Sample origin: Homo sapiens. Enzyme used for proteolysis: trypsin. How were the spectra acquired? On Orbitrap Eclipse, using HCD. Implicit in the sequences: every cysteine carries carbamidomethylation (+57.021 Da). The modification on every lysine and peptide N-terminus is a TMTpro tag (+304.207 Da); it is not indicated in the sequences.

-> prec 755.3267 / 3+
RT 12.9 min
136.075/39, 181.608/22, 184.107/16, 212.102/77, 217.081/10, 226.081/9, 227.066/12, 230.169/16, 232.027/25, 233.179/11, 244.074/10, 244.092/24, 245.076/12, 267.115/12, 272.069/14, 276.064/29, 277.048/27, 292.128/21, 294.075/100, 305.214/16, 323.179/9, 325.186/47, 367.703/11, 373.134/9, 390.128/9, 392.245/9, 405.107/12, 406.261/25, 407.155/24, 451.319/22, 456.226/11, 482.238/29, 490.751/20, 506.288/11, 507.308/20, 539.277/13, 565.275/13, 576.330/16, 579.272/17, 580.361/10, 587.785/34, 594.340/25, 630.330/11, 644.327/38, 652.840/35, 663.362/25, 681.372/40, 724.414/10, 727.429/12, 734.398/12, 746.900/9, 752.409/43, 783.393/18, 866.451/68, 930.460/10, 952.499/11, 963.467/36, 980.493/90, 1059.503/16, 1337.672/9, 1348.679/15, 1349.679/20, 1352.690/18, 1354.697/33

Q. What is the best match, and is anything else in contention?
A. {"TTSSANNPNLMYQDECD": "firm, 99%"}

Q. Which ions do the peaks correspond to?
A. {"136.075": "Imm-Y", "276.064": "y2-H2O+", "294.075": "y2+", "305.214": "intact tag", "325.186": "PNL internal", "373.134": "QDE internal", "405.107": "y3-H2O+", "406.261": "b1+", "407.155": "YQD internal", "456.226": "PNLM internal", "507.308": "b2+", "576.330": "b3-H2O+", "594.340": "b3+", "663.362": "b4-H2O+", "681.372": "b4+", "724.414": "a5+", "734.398": "b5-H2O+", "752.409": "b5+", "866.451": "b6+", "952.499": "a7+", "963.467": "b7-NH3+", "980.493": "b7+"}

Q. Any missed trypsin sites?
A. Zero missed sites.